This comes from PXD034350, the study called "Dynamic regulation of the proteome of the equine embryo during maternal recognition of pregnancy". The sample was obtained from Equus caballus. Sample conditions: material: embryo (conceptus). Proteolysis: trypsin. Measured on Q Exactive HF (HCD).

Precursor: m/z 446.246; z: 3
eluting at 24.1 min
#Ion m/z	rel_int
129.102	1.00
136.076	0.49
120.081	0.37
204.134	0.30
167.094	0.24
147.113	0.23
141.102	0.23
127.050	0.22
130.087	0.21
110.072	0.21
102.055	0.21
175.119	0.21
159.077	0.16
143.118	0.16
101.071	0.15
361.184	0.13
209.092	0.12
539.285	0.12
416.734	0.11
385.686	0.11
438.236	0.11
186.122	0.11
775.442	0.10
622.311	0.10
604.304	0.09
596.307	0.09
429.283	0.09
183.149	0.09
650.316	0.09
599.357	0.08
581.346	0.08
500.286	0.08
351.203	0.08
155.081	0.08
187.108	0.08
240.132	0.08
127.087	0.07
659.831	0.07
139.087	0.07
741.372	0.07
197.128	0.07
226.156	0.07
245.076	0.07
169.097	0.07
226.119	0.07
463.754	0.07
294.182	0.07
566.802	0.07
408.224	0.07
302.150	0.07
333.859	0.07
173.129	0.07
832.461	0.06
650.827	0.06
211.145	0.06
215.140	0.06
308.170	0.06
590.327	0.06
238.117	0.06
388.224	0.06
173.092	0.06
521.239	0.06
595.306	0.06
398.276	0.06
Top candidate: [Carbamidomethyl]-KIVNSAQTGSFK
Match confidence: 75%
Not ruled out: K[Carbamidomethyl]IVNSAQTGSFK (15%)
Measured neutral mass: 1335.716 Da
What each peak is, taking the likeliest candidate: y1 at 147.113; y2 at 294.182; y4 at 438.236; y5 at 539.285; b1 at 186.122; b3 at 398.276; b5 at 599.357; y1-18 at 129.102; y1-17 at 130.087; y6-17 at 650.316; y7-17(2+) at 361.184; b2-18(2+) at 141.102; b5-18 at 581.346; immonium Q at 101.071; immonium F at 120.081